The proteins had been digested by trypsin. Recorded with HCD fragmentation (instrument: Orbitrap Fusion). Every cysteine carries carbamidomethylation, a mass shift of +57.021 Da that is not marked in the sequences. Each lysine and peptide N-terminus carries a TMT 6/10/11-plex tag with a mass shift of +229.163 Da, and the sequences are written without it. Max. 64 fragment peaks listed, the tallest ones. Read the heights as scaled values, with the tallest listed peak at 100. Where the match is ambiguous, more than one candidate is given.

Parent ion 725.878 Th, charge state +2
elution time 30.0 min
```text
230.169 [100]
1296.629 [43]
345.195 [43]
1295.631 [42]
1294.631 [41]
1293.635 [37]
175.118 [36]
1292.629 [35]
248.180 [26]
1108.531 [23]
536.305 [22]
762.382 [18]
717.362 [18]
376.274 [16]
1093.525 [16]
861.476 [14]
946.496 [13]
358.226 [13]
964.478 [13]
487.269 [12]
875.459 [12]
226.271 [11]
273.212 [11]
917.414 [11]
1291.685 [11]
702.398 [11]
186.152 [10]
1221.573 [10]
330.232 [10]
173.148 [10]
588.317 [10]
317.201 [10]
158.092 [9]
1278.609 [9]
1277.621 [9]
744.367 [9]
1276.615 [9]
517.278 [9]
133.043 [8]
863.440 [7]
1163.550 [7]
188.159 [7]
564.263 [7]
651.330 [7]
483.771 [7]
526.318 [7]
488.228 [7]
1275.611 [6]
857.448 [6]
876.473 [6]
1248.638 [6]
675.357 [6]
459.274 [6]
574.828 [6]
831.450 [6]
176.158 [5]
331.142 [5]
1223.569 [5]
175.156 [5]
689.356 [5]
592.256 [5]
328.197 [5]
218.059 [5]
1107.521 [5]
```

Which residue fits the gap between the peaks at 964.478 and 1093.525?
Observed difference: 129.047. Matching residue: glutamate (E). Residue mass: 129.043.

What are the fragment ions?
175.118 -> y1+ +R, 345.195 -> y6++, 863.440 -> y8+ +SS, 964.478 -> y9+ +T, 1093.525 -> y10+ +E, 358.226 -> b1+ +Q, 487.269 -> b2+ +E, 588.317 -> b3+ +T, 675.357 -> b4+ +S, 762.382 -> b5+ +S, 875.459 -> b6+ +L, 946.496 -> b7+ +A, 1163.550 -> b9+ +CG, 1276.615 -> b10+ +L, 158.092 -> y1-NH3+, 328.197 -> y3-NH3+, 488.228 -> y4-NH3+, 744.367 -> b5-H2O+, 857.448 -> b6-H2O+, 330.232 -> a1+, 459.274 -> a2+, 1248.638 -> a10+, 717.362 -> p-NH3++, 331.142 -> CGL internal, 133.043 -> Imm-C(cam), 230.169 -> tag ion, 1277.621 -> b10+ isotope

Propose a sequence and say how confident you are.
1. QETSSLACGLR, probability 0.99

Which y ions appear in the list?
y1, y6, y8, y9 and y10.